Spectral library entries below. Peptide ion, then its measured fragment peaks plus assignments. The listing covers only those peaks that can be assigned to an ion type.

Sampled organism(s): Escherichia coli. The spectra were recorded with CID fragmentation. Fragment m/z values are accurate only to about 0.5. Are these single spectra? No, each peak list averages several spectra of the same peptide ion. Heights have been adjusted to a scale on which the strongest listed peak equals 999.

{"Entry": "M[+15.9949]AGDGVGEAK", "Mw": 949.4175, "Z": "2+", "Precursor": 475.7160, "masses": [191.10,218.20,219.00,386.20,391.00,402.60,404.30,503.50,560.30,675.30,714.50,732.40,803.60,804.60], "heights": [117,182,196,78,145,116,334,114,310,93,77,999,161,104], "ion": ["a2","y2","b2","y4-H2O","b4","y9^2","y4","y5","y6","y7","y8-H2O","y8","y9","y9 M+1"]}
Est. probability: 0.99

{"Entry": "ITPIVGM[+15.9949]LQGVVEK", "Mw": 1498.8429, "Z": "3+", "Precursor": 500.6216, "masses": [215.00,386.70,397.20,412.20,476.30,485.20,488.70,524.30,531.30,532.30,538.10,643.50,659.30,772.40], "heights": [101,51,24,51,66,76,324,169,143,44,87,999,102,43], "ion": ["b2","y7^2","a4","b8-H2O^2","b9-H2O^2","b9^2","y9^2","b5","y5","y5 M+1","y10^2","y12^2","y6","y7"]}
Est. probability: 0.99

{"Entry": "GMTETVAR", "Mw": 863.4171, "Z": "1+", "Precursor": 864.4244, "masses": [446.20,447.30,502.10,601.30,602.30,672.20,846.30,847.30], "heights": [590,96,85,221,41,93,962,999], "ion": ["y4","y4 M+1","b5-H2O","b6-H2O","b6-H2O M+1","b7-H2O","parent-H2O","parent-NH3"]}
Est. probability: 0.99

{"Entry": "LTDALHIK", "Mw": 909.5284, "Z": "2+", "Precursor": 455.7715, "masses": [187.20,215.10,260.20,312.30,330.20,348.90,397.20,399.10,401.30,447.00,510.50,511.50,581.30,651.40,652.40,696.20,697.30,764.30,765.40,797.40,798.50], "heights": [84,135,61,25,23,75,100,116,66,999,113,22,117,93,36,847,291,119,72,189,55], "ion": ["a2","b2","y2","b3-H2O","b3","y6^2","y3","y7^2","b4","parent-H2O^2","y4","y4 M+1","y5","b6","b6 M+1","y6","y6 M+1","b7","b7 M+1","y7","y7 M+1"]}
Est. probability: 0.99

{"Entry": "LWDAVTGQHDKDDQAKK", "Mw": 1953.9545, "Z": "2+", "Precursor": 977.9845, "masses": [474.40,589.50,686.10,704.50,735.70,762.00,771.10,805.80,819.60,828.70,832.50,841.00,905.10,947.60,1066.50,1123.50,1124.60,1252.60,1269.60,1366.60,1367.70,1370.70,1371.70,1481.70,1482.70,1680.70,1681.80], "heights": [148,189,181,165,76,140,381,68,95,129,443,227,999,211,77,304,181,90,298,258,94,206,155,269,271,79,73], "ion": ["y4","y5","y12^2 or b6","y6","y13^2","y14-H2O^2","y14^2","b14^2","y15-H2O^2","y15^2","y7","b15^2","b16^2","y8","y9-H2O","b10","b10 M+1","y11-NH3","y11","b12","b12 M+1","y12","y12 M+1","b13","b13 M+1","b15","b15 M+1"]}
Est. probability: 0.99

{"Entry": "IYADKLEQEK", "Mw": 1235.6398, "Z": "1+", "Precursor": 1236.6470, "masses": [387.20,533.30,591.40,628.30,646.40,686.30,704.50,774.50,833.50,871.50,943.50,944.40,961.50,1072.50,1073.40,1218.60], "heights": [116,133,151,167,405,470,452,803,646,115,180,130,465,329,174,999], "ion": ["y3-NH3","y4","b5","y5-H2O","y5","b6-H2O","b6","y6","b7","y7-H2O","b8-H2O","b8-H2O M+1","b8","b9-H2O","b9-H2O M+1","parent-H2O"]}
Est. probability: 0.99